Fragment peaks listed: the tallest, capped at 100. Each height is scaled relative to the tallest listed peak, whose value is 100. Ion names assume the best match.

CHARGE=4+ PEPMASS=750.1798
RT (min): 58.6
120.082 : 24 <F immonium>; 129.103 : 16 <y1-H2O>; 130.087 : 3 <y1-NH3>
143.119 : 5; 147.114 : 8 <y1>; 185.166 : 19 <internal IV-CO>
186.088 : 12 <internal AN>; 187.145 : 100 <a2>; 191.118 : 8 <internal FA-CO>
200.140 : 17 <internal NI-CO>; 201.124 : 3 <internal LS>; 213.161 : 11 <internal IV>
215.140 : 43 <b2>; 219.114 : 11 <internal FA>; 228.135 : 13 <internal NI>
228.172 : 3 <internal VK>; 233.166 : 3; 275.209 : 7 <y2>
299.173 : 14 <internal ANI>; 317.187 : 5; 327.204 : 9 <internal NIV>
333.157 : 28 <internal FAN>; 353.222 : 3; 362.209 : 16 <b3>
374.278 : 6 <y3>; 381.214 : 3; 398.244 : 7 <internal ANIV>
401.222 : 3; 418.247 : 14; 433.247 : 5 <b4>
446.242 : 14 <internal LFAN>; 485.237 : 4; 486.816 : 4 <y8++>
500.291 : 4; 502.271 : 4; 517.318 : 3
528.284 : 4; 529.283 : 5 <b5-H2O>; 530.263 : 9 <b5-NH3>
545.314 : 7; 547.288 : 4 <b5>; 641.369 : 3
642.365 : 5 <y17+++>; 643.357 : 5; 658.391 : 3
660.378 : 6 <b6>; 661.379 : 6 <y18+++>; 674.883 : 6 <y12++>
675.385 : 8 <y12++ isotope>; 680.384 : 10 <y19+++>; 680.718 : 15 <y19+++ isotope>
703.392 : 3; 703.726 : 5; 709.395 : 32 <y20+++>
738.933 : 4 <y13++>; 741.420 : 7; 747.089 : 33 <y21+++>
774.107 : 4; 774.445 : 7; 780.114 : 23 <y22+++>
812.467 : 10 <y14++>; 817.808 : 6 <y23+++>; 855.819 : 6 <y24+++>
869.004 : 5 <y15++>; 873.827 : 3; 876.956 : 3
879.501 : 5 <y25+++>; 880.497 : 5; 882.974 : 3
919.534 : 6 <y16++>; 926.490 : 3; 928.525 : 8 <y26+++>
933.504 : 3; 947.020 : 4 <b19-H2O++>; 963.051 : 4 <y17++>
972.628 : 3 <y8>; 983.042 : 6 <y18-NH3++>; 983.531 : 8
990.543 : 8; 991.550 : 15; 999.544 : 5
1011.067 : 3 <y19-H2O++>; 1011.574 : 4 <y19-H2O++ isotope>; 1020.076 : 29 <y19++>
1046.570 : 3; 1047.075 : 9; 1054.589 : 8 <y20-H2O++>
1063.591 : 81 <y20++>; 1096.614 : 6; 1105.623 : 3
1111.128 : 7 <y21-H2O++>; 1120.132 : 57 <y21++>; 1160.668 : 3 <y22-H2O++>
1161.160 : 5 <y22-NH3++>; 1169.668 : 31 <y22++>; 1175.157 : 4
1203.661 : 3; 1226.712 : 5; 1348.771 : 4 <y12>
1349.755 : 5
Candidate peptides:
#1 TLFANIVLSGGSTLFKGFGDRLLSEVKK, confident
Modifications: none; Formula: C138H225N35O39; Calculated mass: 2996.6699 Da; Precursor error: +6.7 ppm; Backbone bonds with an ion: 19 of 27; From protein: Beta-centractin (ACTR1B, P42025); Position in protein: 293-320; Observed mass: 2996.690 Da; Residues the ladder does not order: T1-L2, G17-D20, R21-E25

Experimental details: Species of origin: Homo sapiens. The peptides come from proteins digested with trypsin. Fragmentation by HCD.